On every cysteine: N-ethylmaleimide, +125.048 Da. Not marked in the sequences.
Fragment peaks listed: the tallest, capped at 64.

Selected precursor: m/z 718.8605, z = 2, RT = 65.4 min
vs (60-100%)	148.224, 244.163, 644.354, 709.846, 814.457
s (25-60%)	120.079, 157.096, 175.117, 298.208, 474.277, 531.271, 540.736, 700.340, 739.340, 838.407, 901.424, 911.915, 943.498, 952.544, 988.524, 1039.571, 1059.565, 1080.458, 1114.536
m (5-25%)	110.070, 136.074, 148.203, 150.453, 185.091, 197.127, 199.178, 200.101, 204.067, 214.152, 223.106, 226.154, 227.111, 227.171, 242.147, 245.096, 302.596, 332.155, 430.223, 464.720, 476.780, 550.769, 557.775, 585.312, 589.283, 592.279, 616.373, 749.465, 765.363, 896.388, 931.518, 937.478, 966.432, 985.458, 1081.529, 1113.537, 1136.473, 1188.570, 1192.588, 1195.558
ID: QLEEVVFDHLHA [almost certain]
Monoisotopic mass: 1435.7096 Da
Precursor mass error: -2.2 ppm
Backbone bonds with an ion: 6 of 11
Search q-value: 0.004
Precursor neutral mass: 1435.706 Da
Specificity: one end was not made by the enzyme
Peak identities:
  227.111 y2+
  592.279 y5+
  739.340 y6+
  838.407 y7+
  937.478 y8+
  1195.558 y10+
  242.147 b2+
  589.283 y10-H2O++
  1192.588 b10-H2O+
  214.152 a2+
  709.846 precursor-H2O++
  110.070 Imm-H
  120.079 Imm-F

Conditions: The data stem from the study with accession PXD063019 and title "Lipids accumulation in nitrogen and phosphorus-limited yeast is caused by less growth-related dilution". The study covers Yarrowia lipolytica and Rhodotorula toruloides. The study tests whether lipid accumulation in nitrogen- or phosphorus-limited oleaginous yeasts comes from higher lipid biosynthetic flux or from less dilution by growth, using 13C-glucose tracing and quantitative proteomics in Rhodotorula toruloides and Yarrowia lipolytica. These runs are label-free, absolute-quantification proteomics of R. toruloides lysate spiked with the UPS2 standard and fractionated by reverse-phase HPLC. Conditions of this sample: strain: IFO0880; material: cells; method: label-free data-dependent acquisition, Orbitrap Fusion Lumos. The digesting enzyme was trypsin. The data were collected using HCD fragmentation.